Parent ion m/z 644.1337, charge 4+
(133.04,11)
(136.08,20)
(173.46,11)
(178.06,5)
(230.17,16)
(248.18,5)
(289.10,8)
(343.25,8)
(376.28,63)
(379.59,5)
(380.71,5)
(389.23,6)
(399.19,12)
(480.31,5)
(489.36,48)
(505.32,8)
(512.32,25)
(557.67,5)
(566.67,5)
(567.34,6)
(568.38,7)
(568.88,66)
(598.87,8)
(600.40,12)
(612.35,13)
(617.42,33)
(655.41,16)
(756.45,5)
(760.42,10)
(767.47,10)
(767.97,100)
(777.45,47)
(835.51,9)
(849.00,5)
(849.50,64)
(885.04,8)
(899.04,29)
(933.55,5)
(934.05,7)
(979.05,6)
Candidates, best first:
  [+229.1629]-LHSLVK[+229.1629]PSVDYVC[+57.0215]QLK[+229.1629]	0.99
Modified residues: a TMT 6/10/11-plex tag on the N-terminus, a TMT 6/10/11-plex tag on K6, carbamidomethylation on C13 and a TMT 6/10/11-plex tag on K16
Chemical formula: C109[13C]12H200N25[15N]3O30S
Precursor error: +1.5 ppm
Cleavages seen: 10 of 15
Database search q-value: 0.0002
Source protein: Glutathione S-transferase LANCL1 (LANCL1, O43813)
Species: Homo sapiens
Observed mass: 2572.506 Da
Marked peaks: imm(C(cam)) at 133.04 | imm(Y) at 136.08 | cleaved tag at 230.17 | int. C[+57.0215]Q at 289.10 | b1 at 343.25 | y1 at 376.28 | b6+++ at 379.59 | y4-NH3++ at 380.71 | y4++ at 389.23 | int. PSVD at 399.19 | b2 at 480.31 | y2 at 489.36 | b10+++ at 512.32 | b11+++ at 566.67 | b3 at 567.34 | b6++ at 568.88 | y3-NH3 at 600.40 | y3 at 617.42 | y4-NH3 at 760.42 | b10++ at 767.97 | y4 at 777.45 | b11++ at 849.50 | b12++ at 899.04 | b13++ at 979.05

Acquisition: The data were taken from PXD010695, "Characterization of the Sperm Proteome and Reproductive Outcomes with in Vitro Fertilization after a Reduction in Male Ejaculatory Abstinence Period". Organism(s): Homo sapiens. Sample conditions: material: sperm from semen; clinical group: normal. Enzyme: trypsin. Fragmentation: HCD; instrument: Orbitrap Fusion.